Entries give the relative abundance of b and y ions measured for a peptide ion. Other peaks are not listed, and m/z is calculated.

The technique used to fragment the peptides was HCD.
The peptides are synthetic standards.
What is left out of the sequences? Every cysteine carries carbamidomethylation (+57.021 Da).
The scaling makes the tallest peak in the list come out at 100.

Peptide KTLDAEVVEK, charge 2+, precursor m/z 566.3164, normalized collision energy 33
<peaks>
- 147.113, 47% y1
- 230.150, 13% b2
- 276.155, 40% y2
- 343.234, 4% b3
- 375.224, 47% y3
- 458.261, 10% b4
- 474.292, 28% y4
- 529.298, 3% b5
- 603.335, 12% y5
- 658.341, 27% b6
- 674.372, 36% y6
- 757.409, 48% b7
- 789.399, 51% y7
- 856.477, 25% b8
- 902.483, 82% y8
- 985.520, 26% b9
- 1003.531, 100% y9
</peaks>

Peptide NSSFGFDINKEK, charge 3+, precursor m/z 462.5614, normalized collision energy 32
<peaks>
- 147.113, 32% y1
- 202.082, 28% b2
- 259.650, 2% y4^2+
- 276.155, 18% y2
- 316.192, 15% y5^2+
- 373.706, 15% y6^2+
- 404.250, 18% y3
- 447.240, 29% y7^2+
- 475.751, 100% y8^2+
- 493.204, 1% b5
- 518.293, 62% y4
- 549.285, 60% y9^2+
- 592.801, 13% y10^2+
- 631.377, 35% y5
- 636.317, 12% y11^2+
- 746.404, 55% y6
- 893.473, 18% y7
- 950.494, 48% y8
- 1097.563, 4% y9
</peaks>

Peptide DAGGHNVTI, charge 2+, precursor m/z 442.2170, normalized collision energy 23
<peaks>
- 132.102, 89% y1
- 187.071, 39% b2
- 233.150, 69% y2
- 326.146, 13% b7^2+
- 349.185, 3% y7^2+
- 376.670, 49% b8^2+
- 438.173, 4% b5
- 552.216, 16% b6
- 640.341, 4% y6
- 651.284, 97% b7
- 697.363, 54% y7
- 752.332, 100% b8
</peaks>

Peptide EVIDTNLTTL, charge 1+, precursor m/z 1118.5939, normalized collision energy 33
<peaks>
- 229.118, 100% b2
- 233.150, 9% y2
- 334.197, 6% y3
- 342.202, 23% b3
- 457.229, 26% b4
- 558.277, 26% b5
- 672.320, 31% b6
- 785.404, 33% b7
</peaks>

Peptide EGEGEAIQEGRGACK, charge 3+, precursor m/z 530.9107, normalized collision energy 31
<peaks>
- 147.113, 31% y1
- 187.071, 36% b2
- 307.143, 8% y2
- 316.114, 4% b3
- 324.666, 5% y6^2+
- 389.187, 11% y7^2+
- 453.217, 55% y8^2+
- 509.759, 62% y9^2+
- 545.277, 100% y10^2+
- 609.798, 25% y11^2+
- 638.309, 70% y12^2+
- 686.299, 9% b7
- 702.830, 11% y13^2+
- 731.341, 12% y14^2+
- 777.367, 10% y7
- 905.426, 11% y8
</peaks>

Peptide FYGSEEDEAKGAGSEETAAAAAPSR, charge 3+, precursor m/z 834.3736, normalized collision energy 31
<peaks>
- 175.119, 9% y1
- 262.151, 2% y2
- 311.139, 36% b2
- 359.204, 45% y3
- 368.160, 18% b3
- 408.222, 4% y9^2+
- 430.241, 46% y4
- 455.193, 4% b4
- 501.278, 72% y5
- 572.315, 85% y6
- 584.235, 2% b5
- 643.352, 100% y7
- 644.810, 1% y14^2+
- 713.278, 2% b6
- 714.389, 50% y8
- 737.368, 17% y16^2+
- 772.887, 12% y17^2+
- 815.437, 39% y9
- 837.408, 8% y18^2+
- 843.842, 4% b16^2+
- 894.366, 3% b17^2+
- 894.922, 9% y19^2+
- 929.884, 2% b18^2+
- 944.480, 21% y10
- 957.347, 2% b8
- 959.443, 21% y20^2+
- 965.403, 2% b19^2+
- 1023.964, 8% y21^2+
- 1028.384, 3% b9
- 1067.480, 12% y22^2+
- 1095.991, 62% y23^2+
- 1156.479, 3% b10
- 1160.554, 5% y12
- 1177.523, 9% y24^2+
- 1213.501, 2% b11
- 1217.576, 18% y13
- 1284.538, 4% b12
- 1288.613, 8% y14
- 1341.559, 2% b13
- 1345.634, 30% y15
- 1473.729, 6% y16
</peaks>

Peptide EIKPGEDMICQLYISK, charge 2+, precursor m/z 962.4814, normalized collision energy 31
<peaks>
- 147.113, 12% y1
- 234.145, 51% y2
- 243.134, 10% b2
- 347.229, 27% y3
- 371.229, 9% b3
- 468.282, 2% b4
- 510.292, 24% y4
- 623.376, 7% y5
- 651.297, 3% b11^2+
- 707.839, 6% b12^2+
- 751.435, 3% y6
- 769.373, 3% b7
- 777.371, 38% y13^2+
- 841.418, 65% y14^2+
- 897.960, 6% y15^2+
- 900.413, 2% b8
- 911.466, 19% y7
- 1013.497, 3% b9
- 1024.550, 3% y8
- 1155.590, 15% y9
- 1173.528, 5% b10
- 1270.617, 9% y10
- 1301.586, 2% b11
- 1414.671, 3% b12
- 1456.681, 7% y12
- 1553.734, 100% y13
- 1577.734, 3% b13
- 1690.818, 2% b14
</peaks>

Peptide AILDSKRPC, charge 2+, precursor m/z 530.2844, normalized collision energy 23
<peaks>
- 185.128, 33% b2
- 276.101, 12% y2
- 298.213, 6% b3
- 324.168, 8% y5^2+
- 381.682, 8% y6^2+
- 413.239, 6% b4
- 432.202, 7% y3
- 438.224, 100% y7^2+
- 494.766, 13% y8^2+
- 500.271, 2% b5
- 560.297, 7% y4
- 647.329, 21% y5
- 762.356, 44% y6
- 784.468, 9% b7
- 875.440, 48% y7
</peaks>

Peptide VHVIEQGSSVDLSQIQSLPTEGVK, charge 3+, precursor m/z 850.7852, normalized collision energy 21
<peaks>
- 147.113, 12% y1
- 237.135, 2% b2
- 246.181, 1% y2
- 303.203, 9% y3
- 336.203, 2% b3
- 432.245, 1% y4
- 449.287, 2% b4
- 479.764, 10% y9^2+
- 533.293, 2% y5
- 536.306, 15% y10^2+
- 576.288, 20% b11^2+
- 578.330, 2% b5
- 600.335, 7% y11^2+
- 630.346, 100% y6
- 632.830, 19% b12^2+
- 643.851, 10% y12^2+
- 676.346, 19% b13^2+
- 700.393, 3% y13^2+
- 706.388, 5% b6
- 740.376, 53% b14^2+
- 743.430, 29% y7
- 757.907, 3% y14^2+
- 763.410, 2% b7
- 796.918, 62% b15^2+
- 830.462, 55% y8
- 860.947, 32% b16^2+
- 904.463, 30% b17^2+
- 937.474, 2% b9
- 958.520, 89% y9
- 961.005, 20% b18^2+
- 1036.542, 8% b10
- 1051.534, 2% y20^2+
- 1071.604, 34% y10
- 1124.576, 6% b21^2+
- 1151.569, 14% b11
- 1153.087, 6% b22^2+
- 1157.610, 2% y22^2+
- 1199.663, 10% y11
- 1202.621, 15% b23^2+
- 1264.653, 16% b12
- 1286.695, 11% y12
- 1351.685, 9% b13
- 1479.744, 9% b14
- 1592.828, 7% b15
</peaks>

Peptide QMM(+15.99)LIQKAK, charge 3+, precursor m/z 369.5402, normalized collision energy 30
<peaks>
- 147.113, 47% y1
- 173.626, 3% y3^2+
- 218.150, 68% y2
- 237.655, 4% y4^2+
- 260.106, 12% b2
- 294.197, 14% y5^2+
- 346.245, 52% y3
- 350.739, 11% y6^2+
- 407.142, 22% b3
- 424.257, 18% y7^2+
- 474.303, 100% y4
- 489.777, 3% y8^2+
- 520.226, 5% b4
- 587.388, 63% y5
- 700.472, 26% y6
</peaks>